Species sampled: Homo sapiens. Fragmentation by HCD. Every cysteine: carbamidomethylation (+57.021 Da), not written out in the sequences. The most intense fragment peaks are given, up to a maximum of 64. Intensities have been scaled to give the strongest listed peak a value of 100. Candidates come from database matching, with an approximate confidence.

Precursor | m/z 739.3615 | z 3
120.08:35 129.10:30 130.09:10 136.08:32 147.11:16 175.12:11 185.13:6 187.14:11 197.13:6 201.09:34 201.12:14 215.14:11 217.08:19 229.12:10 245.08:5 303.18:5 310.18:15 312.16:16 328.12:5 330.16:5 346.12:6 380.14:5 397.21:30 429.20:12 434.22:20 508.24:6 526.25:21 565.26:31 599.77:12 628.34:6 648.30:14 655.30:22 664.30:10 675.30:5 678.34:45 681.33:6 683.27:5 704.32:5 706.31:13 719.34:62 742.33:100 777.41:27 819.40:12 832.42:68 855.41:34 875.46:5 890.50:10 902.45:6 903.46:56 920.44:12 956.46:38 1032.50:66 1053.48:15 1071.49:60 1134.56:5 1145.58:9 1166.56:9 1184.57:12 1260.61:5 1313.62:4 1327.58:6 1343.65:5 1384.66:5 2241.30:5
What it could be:
1. KAAFDDAIAELDTLSEESYK, high, 99%
Formula: C97H150N22O37
Calculated monoisotopic mass: 2215.0532 Da
Share of listed intensity explained: 79%
Stretches of unproven order: K1-D6
Labelled peaks: 742.33: y6, 832.42: b8, 1032.50: b10, 719.34: b7, 1071.49: y9, 903.46: b9, 956.46: y8, 120.08: immonium F, 855.41: y7, 201.09: int AE, 136.08: immonium Y, 129.10: y1-H2O, 397.21: y3, 655.30: y5, 526.25: y4, 217.08: int DT, 147.11: y1, 312.16: int LDT-H2O, 1053.48: y9-H2O, 310.18: y2, 201.12: int LS, 648.30: b6, 1184.57: y10, 429.20: int AELD, 187.14: int TL-CO, 215.14: int TL, 229.12: int LD, 130.09: y1-NH3, 1166.56: y10-H2O, 1145.58: b11, 681.33: b13++, 185.13: int AI, 346.12: int SEE, 508.24: y4-H2O, 197.13: int TL-H2O, 1260.61: b12, 380.14: int ESY, 328.12: int SEE-H2O, 1343.65: b13-H2O, 1384.66: y12, 875.46: a9, 330.16: int LDT, 1313.62: y11